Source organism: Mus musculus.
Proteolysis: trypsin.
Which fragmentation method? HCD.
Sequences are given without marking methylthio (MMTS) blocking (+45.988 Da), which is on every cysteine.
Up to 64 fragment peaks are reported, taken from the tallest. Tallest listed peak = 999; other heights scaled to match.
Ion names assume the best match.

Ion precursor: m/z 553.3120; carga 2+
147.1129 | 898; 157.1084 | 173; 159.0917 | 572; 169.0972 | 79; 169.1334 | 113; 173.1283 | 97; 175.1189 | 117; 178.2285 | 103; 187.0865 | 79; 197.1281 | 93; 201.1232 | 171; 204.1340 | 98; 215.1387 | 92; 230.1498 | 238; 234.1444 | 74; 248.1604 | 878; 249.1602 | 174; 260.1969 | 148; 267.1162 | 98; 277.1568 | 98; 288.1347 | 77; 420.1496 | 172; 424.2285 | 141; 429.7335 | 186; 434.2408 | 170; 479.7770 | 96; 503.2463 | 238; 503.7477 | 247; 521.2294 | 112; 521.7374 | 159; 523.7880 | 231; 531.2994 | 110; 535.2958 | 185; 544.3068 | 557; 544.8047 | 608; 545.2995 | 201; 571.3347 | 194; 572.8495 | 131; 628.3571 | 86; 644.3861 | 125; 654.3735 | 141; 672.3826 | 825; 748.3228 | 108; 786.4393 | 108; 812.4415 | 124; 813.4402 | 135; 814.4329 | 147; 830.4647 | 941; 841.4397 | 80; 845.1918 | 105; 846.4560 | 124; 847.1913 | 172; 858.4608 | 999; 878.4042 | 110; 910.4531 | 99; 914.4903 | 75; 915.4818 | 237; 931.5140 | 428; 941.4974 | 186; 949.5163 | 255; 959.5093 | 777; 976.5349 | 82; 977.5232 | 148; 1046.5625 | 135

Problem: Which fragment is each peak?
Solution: 147.1129: y1, 248.1604: y2, 434.2408: y3, 949.5163: y8, 571.3347: b5, 672.3826: b6, 858.4608: b7, 429.7335: b7(2+), 959.5093: b8, 230.1498: y2-H2O, 654.3735: b6-H2O, 841.4397: b7-NH3, 941.4974: b8-H2O, 644.3861: a6, 830.4647: a7, 931.5140: a8, 544.3068: parent-H2O(2+), 288.1347: int(TW), 159.0917: W immonium, 544.8047: parent-H2O(2+)+i

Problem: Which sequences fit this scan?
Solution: RPLGFTWTK
Conf.: 99%